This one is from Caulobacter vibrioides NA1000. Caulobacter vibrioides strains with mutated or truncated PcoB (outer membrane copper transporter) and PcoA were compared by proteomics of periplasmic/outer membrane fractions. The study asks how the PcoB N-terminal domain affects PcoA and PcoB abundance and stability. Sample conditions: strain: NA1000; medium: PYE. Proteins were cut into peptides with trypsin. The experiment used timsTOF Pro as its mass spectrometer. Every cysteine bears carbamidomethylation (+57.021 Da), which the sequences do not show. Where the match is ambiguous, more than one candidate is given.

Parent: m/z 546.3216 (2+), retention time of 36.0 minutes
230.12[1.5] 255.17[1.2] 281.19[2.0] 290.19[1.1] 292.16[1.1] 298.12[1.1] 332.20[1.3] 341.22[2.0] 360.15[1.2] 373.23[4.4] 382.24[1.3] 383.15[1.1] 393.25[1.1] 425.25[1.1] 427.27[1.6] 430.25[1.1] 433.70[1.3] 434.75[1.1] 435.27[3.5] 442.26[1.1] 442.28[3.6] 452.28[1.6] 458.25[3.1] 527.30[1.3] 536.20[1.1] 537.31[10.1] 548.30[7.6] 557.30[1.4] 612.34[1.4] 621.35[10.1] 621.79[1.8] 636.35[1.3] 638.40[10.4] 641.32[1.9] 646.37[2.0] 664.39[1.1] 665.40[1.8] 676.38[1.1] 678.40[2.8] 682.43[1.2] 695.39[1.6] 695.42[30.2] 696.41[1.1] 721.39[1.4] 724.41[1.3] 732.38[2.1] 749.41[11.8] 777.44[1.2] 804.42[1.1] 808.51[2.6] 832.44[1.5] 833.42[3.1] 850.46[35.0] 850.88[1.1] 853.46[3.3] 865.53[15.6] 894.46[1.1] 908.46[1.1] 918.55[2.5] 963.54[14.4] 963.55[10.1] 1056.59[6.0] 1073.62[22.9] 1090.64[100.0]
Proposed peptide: KLTQWFLR
Reliability: near certain
Modified residues: none
Molecular formula: C53H82N14O11
Calculated monoisotopic mass: 1090.6287 Da
Precursor mass error: -0.1 ppm
Protein: Leucine--tRNA ligase (leuS, B8GW27)
Location: 187-194
Organism: Caulobacter vibrioides
Precursor neutral mass: 1090.629 Da
Residues whose order the peaks leave open: F6-R8
Peak assignments:
435.27	y3
537.31	prec-H2O^2
621.35	y4
732.38	y5-NH3
749.41	y5
832.44	y6-H2O
833.42	y6-NH3
850.46	y6
963.54	y7